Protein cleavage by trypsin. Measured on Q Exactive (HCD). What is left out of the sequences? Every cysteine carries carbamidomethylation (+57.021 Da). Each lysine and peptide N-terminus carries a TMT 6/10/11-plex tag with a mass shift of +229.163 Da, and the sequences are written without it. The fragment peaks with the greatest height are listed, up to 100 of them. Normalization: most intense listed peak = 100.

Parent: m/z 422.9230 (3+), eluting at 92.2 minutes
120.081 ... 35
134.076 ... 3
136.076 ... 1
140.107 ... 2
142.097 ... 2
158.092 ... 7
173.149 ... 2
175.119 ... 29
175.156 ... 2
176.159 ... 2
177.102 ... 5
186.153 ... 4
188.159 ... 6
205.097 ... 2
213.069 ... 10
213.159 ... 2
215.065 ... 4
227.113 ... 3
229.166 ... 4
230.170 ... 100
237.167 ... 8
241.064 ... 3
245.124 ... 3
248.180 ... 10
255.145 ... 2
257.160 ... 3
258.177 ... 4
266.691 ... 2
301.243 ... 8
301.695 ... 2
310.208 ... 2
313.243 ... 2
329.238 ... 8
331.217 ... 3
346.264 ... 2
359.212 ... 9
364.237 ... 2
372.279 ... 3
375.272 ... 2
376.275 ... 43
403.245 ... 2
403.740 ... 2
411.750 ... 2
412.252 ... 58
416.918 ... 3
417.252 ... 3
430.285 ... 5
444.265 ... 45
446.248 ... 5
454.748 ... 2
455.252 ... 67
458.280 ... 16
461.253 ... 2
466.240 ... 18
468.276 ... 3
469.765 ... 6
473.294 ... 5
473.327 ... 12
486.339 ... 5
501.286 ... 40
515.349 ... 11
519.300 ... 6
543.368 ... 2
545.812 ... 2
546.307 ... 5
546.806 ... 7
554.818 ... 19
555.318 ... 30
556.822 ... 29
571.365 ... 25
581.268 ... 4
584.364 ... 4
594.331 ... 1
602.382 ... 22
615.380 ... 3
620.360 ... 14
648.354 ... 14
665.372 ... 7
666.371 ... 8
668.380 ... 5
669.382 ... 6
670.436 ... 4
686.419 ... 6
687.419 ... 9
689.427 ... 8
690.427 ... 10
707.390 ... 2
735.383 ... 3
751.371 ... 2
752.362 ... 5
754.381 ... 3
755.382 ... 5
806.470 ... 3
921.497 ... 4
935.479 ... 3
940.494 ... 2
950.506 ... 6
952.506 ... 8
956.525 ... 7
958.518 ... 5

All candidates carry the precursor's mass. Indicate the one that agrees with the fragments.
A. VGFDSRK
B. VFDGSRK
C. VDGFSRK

C, i.e. VDGFSRK.

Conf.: high
Fragment assignments: {"230.170": "whole tag", "412.252": "y5++", "444.265": "b2", "376.275": "y1", "501.286": "b3", "120.081": "immonium F", "602.382": "y3-NH3", "648.354": "b4", "620.360": "a4", "515.349": "y2-NH3", "301.243": "a1", "329.238": "b1", "469.765": "y6++", "446.248": "b6++", "473.294": "a3", "258.177": "y2-NH3++", "921.497": "y6-NH3", "417.252": "precursor-NH3+++", "735.383": "b5", "806.470": "y5-NH3", "416.918": "precursor-H2O+++", "310.208": "y3++", "461.253": "y6-NH3++", "403.245": "y5-H2O++", "301.695": "y3-NH3++", "403.740": "y5-NH3++", "266.691": "y2++", "707.390": "a5"}